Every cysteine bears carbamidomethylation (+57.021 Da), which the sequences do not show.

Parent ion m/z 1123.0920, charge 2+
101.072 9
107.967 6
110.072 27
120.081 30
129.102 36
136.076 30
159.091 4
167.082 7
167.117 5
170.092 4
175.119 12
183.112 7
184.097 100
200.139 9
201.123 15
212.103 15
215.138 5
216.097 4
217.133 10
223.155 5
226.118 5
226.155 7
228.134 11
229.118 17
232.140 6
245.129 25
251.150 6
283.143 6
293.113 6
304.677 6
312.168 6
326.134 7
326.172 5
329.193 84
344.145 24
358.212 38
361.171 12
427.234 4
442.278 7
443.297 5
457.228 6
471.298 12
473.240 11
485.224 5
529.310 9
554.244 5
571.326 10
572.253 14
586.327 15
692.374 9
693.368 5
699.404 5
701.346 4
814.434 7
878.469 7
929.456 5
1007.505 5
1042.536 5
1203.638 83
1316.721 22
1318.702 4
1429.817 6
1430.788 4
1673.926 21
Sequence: DLDK(succ)PFLLPVESVYSIPGR
Chance of being right: 99%
Mods: succinylation on K4 | Formula: C104H161N23O32 | Monoisotopic mass: 2244.1678 Da | Share of listed intensity explained: 60% | Cleavages seen: 13 of 18 | Species: Mus musculus | Measured neutral mass: 2244.169 Da
Ion assignments: 120.081 is F immonium; 136.076 is Y immonium; 175.119 is y1; 201.123 is a2; 217.133 is int(PF-CO); 229.118 is b2; 232.140 is y2; 245.129 is int(PF); 312.168 is y3-NH3; 326.134 is b3-H2O; 326.172 is int(K(succ)P); 329.193 is y3; 344.145 is b3; 358.212 is int(PFL); 442.278 is y4; 457.228 is int(LDK(succ)); 471.298 is int(PFLL); 473.240 is int(K(succ)PF); 529.310 is y5; 554.244 is b4-H2O; 572.253 is b4; 586.327 is int(K(succ)PFL); 692.374 is y6; 878.469 is y8; 929.456 is b7; 1042.536 is b8; 1203.638 is y11; 1316.721 is y12; 1429.817 is y13; 1673.926 is y15

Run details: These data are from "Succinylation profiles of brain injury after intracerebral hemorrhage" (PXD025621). Sample species: Mus musculus. Recorded for this sample: strain: C57BL/6; material: brain tissue; treatment: sham (saline injection); time: 3 days after surgery; extract: succinyllysine-enriched peptides. The protease used was trypsin. For these measurements the instrument was Q Exactive HF and fragmentation was done by HCD.